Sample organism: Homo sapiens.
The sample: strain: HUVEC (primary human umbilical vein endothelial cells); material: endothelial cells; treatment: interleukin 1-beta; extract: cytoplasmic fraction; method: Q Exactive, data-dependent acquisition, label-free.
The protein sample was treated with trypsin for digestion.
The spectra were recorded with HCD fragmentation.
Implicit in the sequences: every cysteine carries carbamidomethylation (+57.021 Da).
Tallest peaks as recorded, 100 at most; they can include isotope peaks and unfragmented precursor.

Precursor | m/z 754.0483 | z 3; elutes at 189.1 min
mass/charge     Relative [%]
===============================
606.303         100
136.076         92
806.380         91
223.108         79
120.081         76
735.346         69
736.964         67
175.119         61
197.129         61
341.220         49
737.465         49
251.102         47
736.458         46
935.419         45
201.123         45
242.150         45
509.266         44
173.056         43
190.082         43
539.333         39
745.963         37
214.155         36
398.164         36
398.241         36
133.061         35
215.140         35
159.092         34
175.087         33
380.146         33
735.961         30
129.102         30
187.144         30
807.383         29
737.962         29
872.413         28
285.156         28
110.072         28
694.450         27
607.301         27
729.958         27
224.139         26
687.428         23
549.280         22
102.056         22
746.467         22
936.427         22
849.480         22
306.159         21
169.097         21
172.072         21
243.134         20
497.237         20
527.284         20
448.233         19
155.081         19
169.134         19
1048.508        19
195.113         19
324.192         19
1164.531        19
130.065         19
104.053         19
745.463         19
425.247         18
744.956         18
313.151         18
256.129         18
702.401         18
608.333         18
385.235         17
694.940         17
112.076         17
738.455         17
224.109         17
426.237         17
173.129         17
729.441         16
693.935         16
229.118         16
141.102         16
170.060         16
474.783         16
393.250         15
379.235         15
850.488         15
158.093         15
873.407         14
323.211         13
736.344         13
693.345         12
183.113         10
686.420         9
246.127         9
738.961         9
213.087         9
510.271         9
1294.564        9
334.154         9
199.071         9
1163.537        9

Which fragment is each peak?
mz,ion
175.119,y1
448.233,y3
549.280,y4
606.303,y5
735.346,y6
806.380,y7
935.419,y8
1048.508,y9
1163.537,y10
1294.564,y11
242.150,b2
341.220,b3
158.093,y1-NH3
224.139,b2-H2O
323.211,b3-H2O
324.192,b3-NH3
849.480,b9-H2O
214.155,a2
256.129,int. PAS
313.151,int. PASG
426.237,int. PASGL
527.284,int. PASGLT
102.056,imm E
104.053,imm M
607.301,y5 13C
736.344,y6 13C
807.383,y7 13C
850.488,b9-H2O 13C
936.427,y8 13C

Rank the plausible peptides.
QLVPASGLTVMDLEAEGTCLR
Probability correct: 99%

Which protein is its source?
Pyridoxal-dependent decarboxylase domain-containing protein 1 (PDXDC1, Q6P996), residues 438 to 458; it is shared, with other genes numbering 1.

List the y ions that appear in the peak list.
y1, y3, y4, y5, y6, y7, y8, y9, y10 and y11.

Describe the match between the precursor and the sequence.
Calculation gives m/z 754.0486, hence an error of -0.4 ppm.